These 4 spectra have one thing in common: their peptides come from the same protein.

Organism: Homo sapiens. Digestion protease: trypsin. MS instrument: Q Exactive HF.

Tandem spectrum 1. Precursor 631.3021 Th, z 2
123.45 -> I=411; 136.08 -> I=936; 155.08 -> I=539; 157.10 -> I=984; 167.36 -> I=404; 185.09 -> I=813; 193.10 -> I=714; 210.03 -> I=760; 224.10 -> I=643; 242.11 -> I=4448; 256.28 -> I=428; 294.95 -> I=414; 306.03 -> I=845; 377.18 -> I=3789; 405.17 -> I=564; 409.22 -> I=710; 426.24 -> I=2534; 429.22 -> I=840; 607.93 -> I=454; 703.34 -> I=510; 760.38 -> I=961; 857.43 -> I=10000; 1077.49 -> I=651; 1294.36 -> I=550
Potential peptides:
1. SPGYPGNYPPGR (confident, 99%)
Explained peaks:
123.45 -> I=411 "unknown"; 136.08 -> I=936 "imm. Y"; 155.08 -> I=539 "internal PG"; 157.10 -> I=984 "a2"; 167.36 -> I=404 "unknown"; 185.09 -> I=813 "b2"; 193.10 -> I=714 "unknown"; 210.03 -> I=760 "unknown"; 224.10 -> I=643 "b3-H2O"; 242.11 -> I=4448 "b3"; 256.28 -> I=428 "unknown"; 294.95 -> I=414 "unknown"; 306.03 -> I=845 "unknown"; 377.18 -> I=3789 "a4"; 405.17 -> I=564 "b4"; 409.22 -> I=710 "y4-NH3"; 426.24 -> I=2534 "y4"; 429.22 -> I=840 "y8++"; 607.93 -> I=454 "unknown"; 703.34 -> I=510 "y6"; 760.38 -> I=961 "y7"; 857.43 -> I=10000 "y8"; 1077.49 -> I=651 "unknown"; 1294.36 -> I=550 "unknown"

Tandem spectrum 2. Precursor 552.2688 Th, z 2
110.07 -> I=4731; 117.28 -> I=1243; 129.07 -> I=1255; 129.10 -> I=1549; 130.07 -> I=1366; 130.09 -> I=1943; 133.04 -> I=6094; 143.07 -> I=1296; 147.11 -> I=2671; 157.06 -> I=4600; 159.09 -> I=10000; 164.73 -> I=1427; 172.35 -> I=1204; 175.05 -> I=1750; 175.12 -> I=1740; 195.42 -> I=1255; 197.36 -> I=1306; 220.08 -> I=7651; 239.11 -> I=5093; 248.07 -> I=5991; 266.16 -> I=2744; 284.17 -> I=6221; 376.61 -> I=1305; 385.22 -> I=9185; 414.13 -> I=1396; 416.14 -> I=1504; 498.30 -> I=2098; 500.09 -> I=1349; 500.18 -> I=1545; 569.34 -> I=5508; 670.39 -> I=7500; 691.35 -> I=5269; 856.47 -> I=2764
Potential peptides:
1. C[Carbamidomethyl]SWTAITHK (confident, 99%)
Explained peaks:
110.07 -> I=4731 "imm. H"; 117.28 -> I=1243 "unknown"; 129.07 -> I=1255 "unknown"; 129.10 -> I=1549 "y1-H2O"; 130.07 -> I=1366 "unknown"; 130.09 -> I=1943 "y1-NH3"; 133.04 -> I=6094 "a1"; 143.07 -> I=1296 "unknown"; 147.11 -> I=2671 "y1"; 157.06 -> I=4600 "unknown"; 159.09 -> I=10000 "imm. W"; 164.73 -> I=1427 "unknown"; 172.35 -> I=1204 "unknown"; 175.05 -> I=1750 "unknown"; 175.12 -> I=1740 "unknown"; 195.42 -> I=1255 "unknown"; 197.36 -> I=1306 "unknown"; 220.08 -> I=7651 "a2"; 239.11 -> I=5093 "internal TH"; 248.07 -> I=5991 "b2"; 266.16 -> I=2744 "y2-H2O"; 284.17 -> I=6221 "y2"; 376.61 -> I=1305 "unknown"; 385.22 -> I=9185 "y3"; 414.13 -> I=1396 "unknown"; 416.14 -> I=1504 "b3-H2O"; 498.30 -> I=2098 "y4"; 500.09 -> I=1349 "unknown"; 500.18 -> I=1545 "unknown"; 569.34 -> I=5508 "y5"; 670.39 -> I=7500 "y6"; 691.35 -> I=5269 "unknown"; 856.47 -> I=2764 "y7"

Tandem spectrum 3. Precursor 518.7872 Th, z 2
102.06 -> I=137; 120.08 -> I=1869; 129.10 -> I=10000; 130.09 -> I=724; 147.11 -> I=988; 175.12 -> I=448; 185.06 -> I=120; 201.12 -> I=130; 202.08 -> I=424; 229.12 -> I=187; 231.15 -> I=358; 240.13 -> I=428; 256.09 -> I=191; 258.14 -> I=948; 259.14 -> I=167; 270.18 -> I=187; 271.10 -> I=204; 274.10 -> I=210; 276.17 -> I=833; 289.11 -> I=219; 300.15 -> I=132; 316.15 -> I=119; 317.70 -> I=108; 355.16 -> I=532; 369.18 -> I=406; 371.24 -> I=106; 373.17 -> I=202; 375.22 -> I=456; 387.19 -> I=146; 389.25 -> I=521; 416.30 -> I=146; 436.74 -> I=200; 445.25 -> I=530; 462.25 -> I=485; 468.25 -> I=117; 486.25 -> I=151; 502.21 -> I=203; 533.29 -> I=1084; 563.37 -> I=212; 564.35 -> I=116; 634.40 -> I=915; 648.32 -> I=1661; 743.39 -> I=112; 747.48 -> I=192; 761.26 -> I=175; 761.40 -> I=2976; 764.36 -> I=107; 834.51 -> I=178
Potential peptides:
1. FKIDASVEK (confident, 99%)
Explained peaks:
102.06 -> I=137 "imm. E"; 120.08 -> I=1869 "imm. F"; 129.10 -> I=10000 "y1-H2O"; 130.09 -> I=724 "y1-NH3"; 147.11 -> I=988 "y1"; 175.12 -> I=448 "unknown"; 185.06 -> I=120 "unknown"; 201.12 -> I=130 "internal ID-CO"; 202.08 -> I=424 "unknown"; 229.12 -> I=187 "internal ID"; 231.15 -> I=358 "unknown"; 240.13 -> I=428 "unknown"; 256.09 -> I=191 "internal DAS-H2O"; 258.14 -> I=948 "y2-H2O"; 259.14 -> I=167 "b2-NH3"; 270.18 -> I=187 "unknown"; 271.10 -> I=204 "unknown"; 274.10 -> I=210 "internal DAS"; 276.17 -> I=833 "b2"; 289.11 -> I=219 "unknown"; 300.15 -> I=132 "internal IDA"; 316.15 -> I=119 "y6-NH3++"; 317.70 -> I=108 "unknown"; 355.16 -> I=532 "unknown"; 369.18 -> I=406 "unknown"; 371.24 -> I=106 "b3-H2O"; 373.17 -> I=202 "internal DASV"; 375.22 -> I=456 "y3"; 387.19 -> I=146 "internal IDAS"; 389.25 -> I=521 "b3"; 416.30 -> I=146 "unknown"; 436.74 -> I=200 "y8-NH3++"; 445.25 -> I=530 "y8++"; 462.25 -> I=485 "y4"; 468.25 -> I=117 "unknown"; 486.25 -> I=151 "unknown"; 502.21 -> I=203 "unknown"; 533.29 -> I=1084 "y5"; 563.37 -> I=212 "unknown"; 564.35 -> I=116 "unknown"; 634.40 -> I=915 "unknown"; 648.32 -> I=1661 "y6"; 743.39 -> I=112 "y7-H2O"; 747.48 -> I=192 "unknown"; 761.26 -> I=175 "unknown"; 761.40 -> I=2976 "y7"; 764.36 -> I=107 "unknown"; 834.51 -> I=178 "unknown"
Likely co-fragmented peptide: SNSLAFIKR (2+), giving 175.12 -> y1, 202.08 -> b2, 289.11 -> b3, 416.30 -> y3, 563.37 -> y4, 634.40 -> y5, 747.48 -> y6, 834.51 -> y7

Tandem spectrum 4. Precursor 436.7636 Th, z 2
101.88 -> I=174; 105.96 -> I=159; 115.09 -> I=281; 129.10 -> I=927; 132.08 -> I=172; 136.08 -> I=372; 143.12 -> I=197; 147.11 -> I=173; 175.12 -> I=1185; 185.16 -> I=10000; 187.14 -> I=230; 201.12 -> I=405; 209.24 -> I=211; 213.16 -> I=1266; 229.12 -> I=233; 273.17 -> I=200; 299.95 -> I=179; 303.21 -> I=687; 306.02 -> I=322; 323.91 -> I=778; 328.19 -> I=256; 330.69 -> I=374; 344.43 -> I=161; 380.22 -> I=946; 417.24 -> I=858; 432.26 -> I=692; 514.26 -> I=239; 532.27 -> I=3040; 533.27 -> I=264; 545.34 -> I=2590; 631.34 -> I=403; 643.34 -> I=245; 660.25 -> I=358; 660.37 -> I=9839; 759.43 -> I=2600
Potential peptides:
1. LVDLERK (confident, 99%)
Explained peaks:
101.88 -> I=174 "unknown"; 105.96 -> I=159 "unknown"; 115.09 -> I=281 "unknown"; 129.10 -> I=927 "y1-H2O"; 132.08 -> I=172 "unknown"; 136.08 -> I=372 "unknown"; 143.12 -> I=197 "unknown"; 147.11 -> I=173 "y1"; 175.12 -> I=1185 "unknown"; 185.16 -> I=10000 "a2"; 187.14 -> I=230 "unknown"; 201.12 -> I=405 "internal DL-CO"; 209.24 -> I=211 "unknown"; 213.16 -> I=1266 "b2"; 229.12 -> I=233 "internal DL"; 273.17 -> I=200 "y4++"; 299.95 -> I=179 "unknown"; 303.21 -> I=687 "y2"; 306.02 -> I=322 "unknown"; 323.91 -> I=778 "unknown"; 328.19 -> I=256 "b3"; 330.69 -> I=374 "y5++"; 344.43 -> I=161 "unknown"; 380.22 -> I=946 "y6++"; 417.24 -> I=858 "unknown"; 432.26 -> I=692 "y3"; 514.26 -> I=239 "internal DLER"; 532.27 -> I=3040 "unknown"; 533.27 -> I=264 "unknown"; 545.34 -> I=2590 "y4"; 631.34 -> I=403 "unknown"; 643.34 -> I=245 "y5-NH3"; 660.25 -> I=358 "unknown"; 660.37 -> I=9839 "y5"; 759.43 -> I=2600 "y6"

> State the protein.
Cubilin (CUBN, O60494).